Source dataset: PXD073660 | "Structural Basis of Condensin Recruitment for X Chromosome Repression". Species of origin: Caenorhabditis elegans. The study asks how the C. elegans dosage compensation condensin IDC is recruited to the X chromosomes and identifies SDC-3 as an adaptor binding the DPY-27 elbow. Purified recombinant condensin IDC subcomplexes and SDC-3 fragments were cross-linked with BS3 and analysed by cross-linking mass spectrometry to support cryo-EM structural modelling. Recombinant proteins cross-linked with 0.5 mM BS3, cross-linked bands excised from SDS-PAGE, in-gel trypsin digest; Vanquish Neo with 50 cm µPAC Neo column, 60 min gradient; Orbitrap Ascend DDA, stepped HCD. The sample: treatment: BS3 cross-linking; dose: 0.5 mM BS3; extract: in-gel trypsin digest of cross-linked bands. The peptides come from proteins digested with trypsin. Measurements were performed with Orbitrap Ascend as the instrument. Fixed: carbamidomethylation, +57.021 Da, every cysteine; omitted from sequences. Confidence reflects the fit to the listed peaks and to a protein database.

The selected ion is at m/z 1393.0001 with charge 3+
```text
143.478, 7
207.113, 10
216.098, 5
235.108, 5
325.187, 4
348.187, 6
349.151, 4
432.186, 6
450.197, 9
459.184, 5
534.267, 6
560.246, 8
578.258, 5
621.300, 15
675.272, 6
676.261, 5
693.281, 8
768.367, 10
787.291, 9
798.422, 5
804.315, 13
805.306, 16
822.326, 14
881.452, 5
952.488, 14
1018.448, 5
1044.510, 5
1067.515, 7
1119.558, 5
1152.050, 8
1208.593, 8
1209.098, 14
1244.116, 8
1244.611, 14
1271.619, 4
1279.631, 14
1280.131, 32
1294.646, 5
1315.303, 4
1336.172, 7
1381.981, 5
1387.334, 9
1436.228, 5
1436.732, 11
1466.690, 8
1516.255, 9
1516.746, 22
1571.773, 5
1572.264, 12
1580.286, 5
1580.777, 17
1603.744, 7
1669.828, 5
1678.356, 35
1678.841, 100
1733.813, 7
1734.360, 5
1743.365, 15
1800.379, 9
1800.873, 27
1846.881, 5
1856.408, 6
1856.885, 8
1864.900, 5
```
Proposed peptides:
* SFNTQDEPVQCSLIAALTDIQIEHGDQVDALFSWNSK (high)
Modifications: only the fixed ones | Formula: C182H278N48O63S | Theoretical neutral mass: 4175.9746 Da | Share of listed intensity explained: 67% | Backbone bonds with an ion: 24 of 36 | Protein match: Condensin complex subunit capg-1 (capg-1, G5EFJ4) | Protein positions: 762-798 | Protein's organism: Caenorhabditis elegans
Labelled peaks:
```text
143.478, 7 [n/a]
207.113, 10 [a2]
216.098, 5 [NT internal]
235.108, 5 [b2]
325.187, 4 [PVQ internal]
348.187, 6 [y3]
349.151, 4 [b3]
432.186, 6 [b4-H2O]
450.197, 9 [b4]
459.184, 5 [NTQD internal]
534.267, 6 [y4]
560.246, 8 [b5-H2O]
578.258, 5 [b5]
621.300, 15 [y5]
675.272, 6 [b6-H2O]
676.261, 5 [b6-NH3]
693.281, 8 [b6]
768.367, 10 [y6]
787.291, 9 [n/a]
798.422, 5 [n/a]
804.315, 13 [b7-H2O]
805.306, 16 [b7-NH3]
822.326, 14 [b7]
881.452, 5 [y7]
952.488, 14 [y8]
1018.448, 5 [b9]
1044.510, 5 [n/a]
1067.515, 7 [y9]
1119.558, 5 [n/a]
1152.050, 8 [y20++]
1208.593, 8 [y21++]
1209.098, 14 [y21++ isotope]
1244.116, 8 [y22++]
1244.611, 14 [y22++ isotope]
1271.619, 4 [n/a]
1279.631, 14 [y23++]
1280.131, 32 [y23++ isotope]
1294.646, 5 [y11]
1315.303, 4 [n/a]
1336.172, 7 [y24++]
1381.981, 5 [n/a]
1387.334, 9 [prec-NH3+++]
1436.228, 5 [y26++]
1436.732, 11 [y26++ isotope]
1466.690, 8 [y13]
1516.255, 9 [y27++]
1516.746, 22 [y27++ isotope]
1571.773, 5 [y28-NH3++]
1572.264, 12 [y28-NH3++ isotope]
1580.286, 5 [y28++]
1580.777, 17 [y28++ isotope]
1603.744, 7 [y14]
1669.828, 5 [y30-NH3++]
1678.356, 35 [n/a]
1678.841, 100 [n/a]
1733.813, 7 [n/a]
1734.360, 5 [n/a]
1743.365, 15 [n/a]
1800.379, 9 [y32++]
1800.873, 27 [y32++ isotope]
1846.881, 5 [n/a]
1856.408, 6 [n/a]
1856.885, 8 [b17-H2O]
1864.900, 5 [n/a]
```